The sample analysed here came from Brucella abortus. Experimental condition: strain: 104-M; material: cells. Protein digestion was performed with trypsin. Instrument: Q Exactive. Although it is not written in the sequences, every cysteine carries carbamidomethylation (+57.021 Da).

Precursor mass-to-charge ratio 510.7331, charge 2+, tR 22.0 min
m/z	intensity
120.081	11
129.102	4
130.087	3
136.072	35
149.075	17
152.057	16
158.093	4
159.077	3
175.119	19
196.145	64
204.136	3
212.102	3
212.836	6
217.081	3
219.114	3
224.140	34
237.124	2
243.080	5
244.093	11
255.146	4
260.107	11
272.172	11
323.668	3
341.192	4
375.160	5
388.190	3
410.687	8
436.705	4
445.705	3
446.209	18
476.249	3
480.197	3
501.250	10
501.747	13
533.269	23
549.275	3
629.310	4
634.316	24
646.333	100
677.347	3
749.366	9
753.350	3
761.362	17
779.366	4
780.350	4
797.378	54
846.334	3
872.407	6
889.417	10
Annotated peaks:
646.333 → y5
175.119 → y1
761.362 → y6
272.172 → y2
260.107 → b2
889.417 → y7
243.080 → b2-17
255.146 → y2-17
158.093 → y1-17
436.705 → y7-17^2+
629.310 → y5-17
549.275 → y4
323.668 → y5^2+
846.334 → b7
Suggested sequence: MQDPNYPR
Confidence: 99%
Mods: none; Chemical formula: C43H65N13O14S; Precursor mass error: +2.1 ppm; Intensity explained: 32%; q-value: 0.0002; Source protein: Fimbrial subunit PilA (BruAb1_1640, Q57BM4); Residues: 1-8; Species: Brucella abortus